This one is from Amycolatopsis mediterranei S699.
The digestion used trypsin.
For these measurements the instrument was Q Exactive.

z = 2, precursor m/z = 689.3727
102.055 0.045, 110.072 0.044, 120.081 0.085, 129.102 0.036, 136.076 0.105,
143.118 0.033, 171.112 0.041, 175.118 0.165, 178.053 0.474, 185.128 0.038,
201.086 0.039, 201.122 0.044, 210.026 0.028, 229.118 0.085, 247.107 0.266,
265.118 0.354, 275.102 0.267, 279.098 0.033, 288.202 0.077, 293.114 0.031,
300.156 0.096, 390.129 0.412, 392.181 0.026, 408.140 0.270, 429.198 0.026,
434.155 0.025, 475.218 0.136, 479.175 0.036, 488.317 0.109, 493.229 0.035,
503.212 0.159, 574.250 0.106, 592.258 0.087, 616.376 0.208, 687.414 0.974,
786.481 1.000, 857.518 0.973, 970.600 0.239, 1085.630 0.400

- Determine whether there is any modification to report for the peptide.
  No, there is none to report.

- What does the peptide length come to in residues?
  It has 12 residues.

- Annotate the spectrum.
  786.481 y7, 687.414 y6, 857.518 y8, 390.129 b3-H2O, 1085.630 y10, 265.118 a2, 408.140 b3, 275.102 b2-H2O, 970.600 y9, 616.376 y5, 175.118 y1, 503.212 b4-H2O, 488.317 y4, 574.250 b5-H2O, 136.076 imm Y, 300.156 int DLA, 592.258 b5, 229.118 int DL, 288.202 y2, 102.055 a1, 201.122 int TV, 171.112 int AV, 185.128 int LA, 143.118 int AV-CO, 279.098 int YD, 293.114 b2, 392.181 int YDL

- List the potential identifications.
  EYDLAVAQTVLR
Chance of being right: 0.99

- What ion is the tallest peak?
  m/z 786.481: y7, the last 7 residues (VAQTVLR), charge 1+.

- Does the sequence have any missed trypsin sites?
  None.

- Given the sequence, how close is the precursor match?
  The mass error is +0.6 ppm, as the calculated m/z is 689.3723.

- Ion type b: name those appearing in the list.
  b2, b3 and b5.